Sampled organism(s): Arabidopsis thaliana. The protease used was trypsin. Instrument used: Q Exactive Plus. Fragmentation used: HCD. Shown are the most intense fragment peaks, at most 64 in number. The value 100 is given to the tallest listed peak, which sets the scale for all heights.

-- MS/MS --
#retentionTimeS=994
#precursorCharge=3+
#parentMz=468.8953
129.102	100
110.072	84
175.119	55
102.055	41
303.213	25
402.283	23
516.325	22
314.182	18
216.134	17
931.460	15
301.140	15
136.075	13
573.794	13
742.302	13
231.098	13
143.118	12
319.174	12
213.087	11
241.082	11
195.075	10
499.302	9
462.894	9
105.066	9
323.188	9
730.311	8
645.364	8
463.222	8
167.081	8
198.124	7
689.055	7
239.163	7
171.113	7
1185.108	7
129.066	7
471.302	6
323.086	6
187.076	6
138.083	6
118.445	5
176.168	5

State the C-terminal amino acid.
The residue is arginine (R).

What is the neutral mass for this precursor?
From (m/z − 1.00728) × 3 we get 1403.664 Da.

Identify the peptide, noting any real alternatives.
EESKGNDENVKR
Probability correct: 99%

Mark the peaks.
175.119 (y1), 102.055 (a1), 303.213 (y2), 402.283 (y3), 516.325 (y4), 314.182 (y5-18^2+), 216.134 (internal SK), 931.460 (y8), 573.794 (y10^2+), 742.302 (b7-18), 231.098 (a2), 241.082 (b2-18), 499.302 (y4-17), 462.894 (prec-18^3+), 323.188 (y5^2+), 645.364 (y5), 463.222 (prec-17^3+), 198.124 (internal SK-18)

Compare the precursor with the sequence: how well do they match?
The error is 0.0 ppm relative to the theoretical m/z of 468.8953.